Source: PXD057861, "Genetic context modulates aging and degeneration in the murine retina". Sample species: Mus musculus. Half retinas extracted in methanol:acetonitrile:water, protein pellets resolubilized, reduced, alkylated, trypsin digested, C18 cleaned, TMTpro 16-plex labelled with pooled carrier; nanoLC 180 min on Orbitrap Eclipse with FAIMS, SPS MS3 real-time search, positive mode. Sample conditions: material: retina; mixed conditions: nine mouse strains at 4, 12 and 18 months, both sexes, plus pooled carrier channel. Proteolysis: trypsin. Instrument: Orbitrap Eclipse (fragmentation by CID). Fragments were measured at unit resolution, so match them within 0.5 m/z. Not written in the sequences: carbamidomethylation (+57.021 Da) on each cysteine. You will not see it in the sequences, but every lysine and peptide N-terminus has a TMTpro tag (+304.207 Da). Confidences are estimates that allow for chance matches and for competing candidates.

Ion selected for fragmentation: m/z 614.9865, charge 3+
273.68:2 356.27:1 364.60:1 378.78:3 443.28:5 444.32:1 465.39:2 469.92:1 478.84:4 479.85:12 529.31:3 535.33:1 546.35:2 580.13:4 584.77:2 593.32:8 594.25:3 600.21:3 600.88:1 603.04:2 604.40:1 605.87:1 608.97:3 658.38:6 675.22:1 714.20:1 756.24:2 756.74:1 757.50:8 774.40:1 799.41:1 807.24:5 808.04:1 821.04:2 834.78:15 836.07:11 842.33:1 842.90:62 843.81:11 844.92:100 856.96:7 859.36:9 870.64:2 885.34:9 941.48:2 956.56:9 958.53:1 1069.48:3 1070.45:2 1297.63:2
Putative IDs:
1) CQYEALVETNRR, 99%
Mods: only the fixed ones
Molecular formula: C71[13C]7H128N22[15N]2O25S
Calculated mass: 1841.9379 Da
Mass error: -0.1 ppm
Order taken from the database: C1-Q2, T9-R11
Ions assigned:
y4++: 273.68
y8++: 479.85
y4-NH3: 529.31
b7++: 584.77
b2: 593.32
b2 M+1: 594.25
y5-NH3: 658.38
b3: 756.24
y6: 774.40
b11++: 834.78
b4: 885.34
y8-NH3: 941.48
b5: 956.56
y8: 958.53
b6: 1069.48
b6 M+1: 1070.45
b8: 1297.63